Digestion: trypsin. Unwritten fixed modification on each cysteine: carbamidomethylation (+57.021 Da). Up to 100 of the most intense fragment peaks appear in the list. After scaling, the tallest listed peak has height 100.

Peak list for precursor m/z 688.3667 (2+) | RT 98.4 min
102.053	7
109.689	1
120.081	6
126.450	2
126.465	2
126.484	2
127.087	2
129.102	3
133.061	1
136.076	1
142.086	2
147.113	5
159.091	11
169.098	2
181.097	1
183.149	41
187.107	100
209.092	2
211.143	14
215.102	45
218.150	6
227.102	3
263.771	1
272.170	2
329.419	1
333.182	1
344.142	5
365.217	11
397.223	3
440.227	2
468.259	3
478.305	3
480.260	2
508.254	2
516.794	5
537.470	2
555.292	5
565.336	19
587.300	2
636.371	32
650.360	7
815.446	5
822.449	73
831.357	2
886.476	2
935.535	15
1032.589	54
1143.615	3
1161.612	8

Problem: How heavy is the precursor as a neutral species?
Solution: 1374.719 Da, obtained as 2 × (m/z − 1.00728).

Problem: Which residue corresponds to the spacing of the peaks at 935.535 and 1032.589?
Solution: The gap amounts to 97.054; the matching residue is proline (P) at residue mass 97.053.

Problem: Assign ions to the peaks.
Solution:
a2 187.107
y7 822.449
y9 1032.589
b2 215.102
internal PI-CO 183.149
y6 636.371
y5 565.336
y8 935.535
internal PI 211.143
imm. W 159.091
y3 365.217
imm. E 102.053
imm. F 120.081
y2 218.150
y9++ 516.794
b3 344.142
internal PIWAS 555.292
y1 147.113
y4 478.305
y10-H2O 1143.615
internal PIW 397.223
y1-H2O 129.102
internal PIWA 468.259
internal EP 227.102
internal EP-H2O 209.092

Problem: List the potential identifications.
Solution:
1. DVEPIWASLFAK (very strong)

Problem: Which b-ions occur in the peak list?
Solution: b2 and b3.

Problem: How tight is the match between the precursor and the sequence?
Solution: The calculated m/z equals 688.3665; accordingly, the error equals +0.4 ppm.

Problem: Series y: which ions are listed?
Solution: y1, y2, y3, y4, y5, y6, y7, y8 and y9.